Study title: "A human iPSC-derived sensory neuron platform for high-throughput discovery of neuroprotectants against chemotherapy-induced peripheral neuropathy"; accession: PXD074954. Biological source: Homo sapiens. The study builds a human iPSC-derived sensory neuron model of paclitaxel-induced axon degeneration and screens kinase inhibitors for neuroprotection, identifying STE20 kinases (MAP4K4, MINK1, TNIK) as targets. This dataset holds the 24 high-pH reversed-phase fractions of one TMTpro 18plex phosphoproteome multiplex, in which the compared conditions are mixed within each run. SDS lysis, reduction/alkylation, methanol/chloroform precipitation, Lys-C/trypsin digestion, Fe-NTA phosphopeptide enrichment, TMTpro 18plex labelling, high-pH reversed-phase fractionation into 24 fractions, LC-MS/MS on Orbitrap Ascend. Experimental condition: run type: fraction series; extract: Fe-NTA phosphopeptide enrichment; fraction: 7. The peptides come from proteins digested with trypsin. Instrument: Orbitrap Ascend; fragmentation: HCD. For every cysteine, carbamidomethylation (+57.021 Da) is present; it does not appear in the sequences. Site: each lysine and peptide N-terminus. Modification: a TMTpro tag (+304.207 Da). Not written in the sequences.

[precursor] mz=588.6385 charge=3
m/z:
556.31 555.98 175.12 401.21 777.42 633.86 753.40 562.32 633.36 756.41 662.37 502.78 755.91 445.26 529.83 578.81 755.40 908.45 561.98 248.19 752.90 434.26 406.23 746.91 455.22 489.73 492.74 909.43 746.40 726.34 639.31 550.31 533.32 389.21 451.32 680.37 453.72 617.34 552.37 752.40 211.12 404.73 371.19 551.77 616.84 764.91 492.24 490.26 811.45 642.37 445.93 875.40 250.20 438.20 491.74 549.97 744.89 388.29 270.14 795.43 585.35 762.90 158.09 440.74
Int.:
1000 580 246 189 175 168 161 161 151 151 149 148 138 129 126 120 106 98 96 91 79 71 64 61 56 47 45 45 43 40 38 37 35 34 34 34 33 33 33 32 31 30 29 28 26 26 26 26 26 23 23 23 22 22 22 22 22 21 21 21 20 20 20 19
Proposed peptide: EVEARPPLS(ph)PER (0.99)
Mods: phosphorylation on S9 | Formula: C67[13C]7H124N19[15N]2O26P | Share of listed intensity explained: 60% | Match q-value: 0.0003 | Protein: Histone-lysine N-methyltransferase SETD1B (SETD1B, Q9UPS6) | Species: Homo sapiens | Precursor neutral mass: 1762.894 Da | Order not fixed by the main ion series: A4-R5, P6-S9, P10-E11
Matched peaks:
y1	175.12
y3	401.21
y7	875.40
y7 2+	438.20
y9 2+	551.77
b1	434.26
b2	533.32
b3	662.37
b5 2+	445.26
y1-NH3	158.09
y6-H3PO4	680.37
y7-H3PO4	777.42
y7-H3PO4 2+	389.21
y9-H3PO4 2+	502.78
y11-H3PO4 2+	616.84
b9-H3PO4 2+	633.36
b11-H3PO4 2+	746.40
parent-H3PO4 3+	555.98
parent-H3PO4 3+ 13C	556.31
y11-H3PO4 2+ 13C	617.34
b9-H3PO4 2+ 13C	633.86
b11-H3PO4 2+ 13C	746.91